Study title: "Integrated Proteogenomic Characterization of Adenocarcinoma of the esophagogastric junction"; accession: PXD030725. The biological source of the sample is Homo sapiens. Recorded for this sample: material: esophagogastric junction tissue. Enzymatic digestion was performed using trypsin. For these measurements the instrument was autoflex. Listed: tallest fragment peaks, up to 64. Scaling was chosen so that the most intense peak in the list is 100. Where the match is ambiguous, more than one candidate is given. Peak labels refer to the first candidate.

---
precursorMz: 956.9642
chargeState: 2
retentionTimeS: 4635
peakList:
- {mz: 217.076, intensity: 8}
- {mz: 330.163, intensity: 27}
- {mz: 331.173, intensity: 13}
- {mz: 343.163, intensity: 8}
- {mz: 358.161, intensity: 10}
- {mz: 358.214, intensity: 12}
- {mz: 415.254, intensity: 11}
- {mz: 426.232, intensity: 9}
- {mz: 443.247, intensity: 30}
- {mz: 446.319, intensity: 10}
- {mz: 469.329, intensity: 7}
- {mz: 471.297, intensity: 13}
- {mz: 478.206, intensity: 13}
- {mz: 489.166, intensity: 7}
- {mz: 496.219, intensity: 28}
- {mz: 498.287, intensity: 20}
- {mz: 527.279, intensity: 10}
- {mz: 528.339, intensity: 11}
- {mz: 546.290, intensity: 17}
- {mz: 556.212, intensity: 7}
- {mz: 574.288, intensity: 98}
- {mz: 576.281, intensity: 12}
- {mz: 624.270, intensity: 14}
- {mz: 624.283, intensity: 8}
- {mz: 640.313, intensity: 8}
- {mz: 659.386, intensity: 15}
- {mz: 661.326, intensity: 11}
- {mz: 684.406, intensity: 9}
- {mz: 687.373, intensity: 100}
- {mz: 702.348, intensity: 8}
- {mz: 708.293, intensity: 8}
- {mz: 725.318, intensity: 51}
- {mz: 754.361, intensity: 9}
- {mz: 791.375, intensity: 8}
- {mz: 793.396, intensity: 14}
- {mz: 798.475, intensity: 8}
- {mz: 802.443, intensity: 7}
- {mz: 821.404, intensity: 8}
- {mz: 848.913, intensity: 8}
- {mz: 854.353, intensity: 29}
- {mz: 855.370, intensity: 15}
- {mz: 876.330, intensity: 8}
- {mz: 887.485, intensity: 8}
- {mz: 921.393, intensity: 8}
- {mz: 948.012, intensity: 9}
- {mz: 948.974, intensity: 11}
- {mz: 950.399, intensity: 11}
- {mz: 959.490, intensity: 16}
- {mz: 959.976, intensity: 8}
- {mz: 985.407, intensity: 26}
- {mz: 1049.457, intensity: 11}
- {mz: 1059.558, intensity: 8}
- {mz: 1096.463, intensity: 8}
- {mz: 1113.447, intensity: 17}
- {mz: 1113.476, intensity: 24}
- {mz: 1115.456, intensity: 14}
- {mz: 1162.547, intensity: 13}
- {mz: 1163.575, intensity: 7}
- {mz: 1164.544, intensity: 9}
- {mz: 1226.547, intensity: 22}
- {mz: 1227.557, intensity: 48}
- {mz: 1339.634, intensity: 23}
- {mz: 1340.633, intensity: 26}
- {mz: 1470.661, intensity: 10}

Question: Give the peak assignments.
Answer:
- 330.163: b3
- 358.214: int. LLM
- 415.254: a4
- 443.247: b4
- 471.297: int. LLMI
- 478.206: y4-H2O
- 496.219: y4
- 546.290: a5
- 574.288: b5
- 624.283: y5
- 661.326: y11-H2O^2
- 687.373: b6
- 708.293: y6-NH3
- 725.318: y6
- 848.913: y14^2
- 854.353: y7
- 985.407: y8
- 1059.558: b9
- 1113.476: y9
- 1162.547: y10-CH4SO
- 1226.547: y10
- 1339.634: y11
- 1340.633: y11 iso1
- 1470.661: y12

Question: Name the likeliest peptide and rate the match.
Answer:
1) SELLMIIQMETQSSM[+15.9949]R (99%)

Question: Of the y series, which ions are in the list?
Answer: y4, y5, y6, y7, y8, y9, y10, y11, y12 and y14.